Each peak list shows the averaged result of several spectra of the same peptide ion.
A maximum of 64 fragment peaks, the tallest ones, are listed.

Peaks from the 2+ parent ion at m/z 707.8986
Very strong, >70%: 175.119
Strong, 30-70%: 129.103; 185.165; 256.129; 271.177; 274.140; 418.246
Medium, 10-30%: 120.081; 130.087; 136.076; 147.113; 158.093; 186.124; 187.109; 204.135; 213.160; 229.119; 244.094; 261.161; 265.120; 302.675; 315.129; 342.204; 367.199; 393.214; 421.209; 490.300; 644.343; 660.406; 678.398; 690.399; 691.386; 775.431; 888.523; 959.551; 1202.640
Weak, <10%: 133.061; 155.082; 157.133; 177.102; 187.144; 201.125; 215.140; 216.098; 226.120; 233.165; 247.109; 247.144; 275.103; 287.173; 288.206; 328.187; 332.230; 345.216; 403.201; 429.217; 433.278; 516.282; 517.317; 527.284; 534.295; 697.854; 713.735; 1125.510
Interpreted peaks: 147.113 [y1 +K], 332.230 [y3 +GK], 433.278 [y4 +T], 490.300 [y5 +G], 660.406 [y7 +GI], 775.431 [y8 +D], 888.523 [y9 +I], 959.551 [y10 +A], 1202.640 [y12 +DQ], 213.160 [b2 +VI], 328.187 [b3 +D], 527.284 [b5 +QA], 129.103 [y1-H2O], 130.087 [y1-NH3], 185.165 [a2], 216.098 [internal GTG], 287.173 [internal TGK], 315.129 [internal DQA]
Suggested sequence: VIDQAIDGIGTGKK (confidence 99%)
PTMs: none
Elemental formula: C61H107N17O21
Monoisotopic mass: 1413.7827 Da
Cleavages seen: 10 of 13

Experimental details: Organism: Escherichia coli. Fragmentation | HCD.